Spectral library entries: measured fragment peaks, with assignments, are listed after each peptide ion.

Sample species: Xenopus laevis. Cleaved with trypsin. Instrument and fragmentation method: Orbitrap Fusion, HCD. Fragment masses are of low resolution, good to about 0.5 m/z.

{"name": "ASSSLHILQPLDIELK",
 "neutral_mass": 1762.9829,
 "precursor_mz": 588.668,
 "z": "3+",
 "mz": [129.1, 130.1, 131.1, 147.1, 159.1, 183.1, 229.1, 251.1, 260.2, 326.0, 358.2, 371.2, 414.3, 425.2, 439.1, 469.4, 502.2, 538.3, 568.3, 583.2, 617.3, 636.7, 651.4, 659.9, 686.4, 696.4, 730.4, 779.4, 780.5, 803.6, 809.4, 827.4, 828.4, 829.2, 847.1, 937.5, 938.5, 1068.5, 1069.6, 1181.7],
 "intensity": [26, 14, 41, 33, 50, 23, 15, 17, 30, 32, 21, 18, 31, 27, 16, 14, 29, 24, 29, 34, 31, 15, 21, 16, 24, 19, 28, 18, 19, 16, 31, 100, 56, 20, 21, 17, 16, 20, 23, 15],
 "assignment": ["y1-H2O", "", "a2", "y1", "b2", "", "", "", "y2", "", "", "y3-H2O", "y7²⁺", "", "", "b9²⁺ or y8-H2O²⁺", "y4", "", "", "b6", "y5", "", "", "y11²⁺", "", "b7", "y6", "", "", "y14²⁺", "b8 or b15²⁺", "y7", "y7 iso1", "", "y15²⁺", "b9 or y8-H2O", "", "y9", "", "y10"]}
Probability correct: 99%